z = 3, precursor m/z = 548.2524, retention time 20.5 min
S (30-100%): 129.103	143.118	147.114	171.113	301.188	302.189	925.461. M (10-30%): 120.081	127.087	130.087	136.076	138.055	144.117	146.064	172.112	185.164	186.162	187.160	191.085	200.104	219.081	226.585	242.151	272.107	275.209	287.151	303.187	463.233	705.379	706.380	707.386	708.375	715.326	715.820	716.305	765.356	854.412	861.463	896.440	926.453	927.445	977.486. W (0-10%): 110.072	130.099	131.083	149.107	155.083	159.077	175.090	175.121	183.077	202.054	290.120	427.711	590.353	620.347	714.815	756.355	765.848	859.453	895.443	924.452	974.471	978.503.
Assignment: MSAMSSASDNASDLKK 90%
Mods: none
Elemental formula: C64H111N19O27S2
Calculated mass: 1641.7338 Da
Bond coverage: 7 of 15
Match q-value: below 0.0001
What each peak is:
m/z 129.103: y1-18
m/z 130.087: y1-17
m/z 147.114: y1
m/z 191.085: a2
m/z 219.081: b2
m/z 272.107: b3-18
m/z 275.209: y2
m/z 290.120: b3
m/z 590.353: y5
m/z 756.355: y15^2+
m/z 977.486: y9

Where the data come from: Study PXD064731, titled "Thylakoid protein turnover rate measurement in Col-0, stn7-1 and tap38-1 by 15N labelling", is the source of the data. The specimen is from Arabidopsis thaliana. Sample details: strain: Col-0; genotype: wild type; treatment: 15N metabolic labelling. Digestion protease: trypsin. Spectra from Orbitrap Exploris 240, fragmentation method HCD.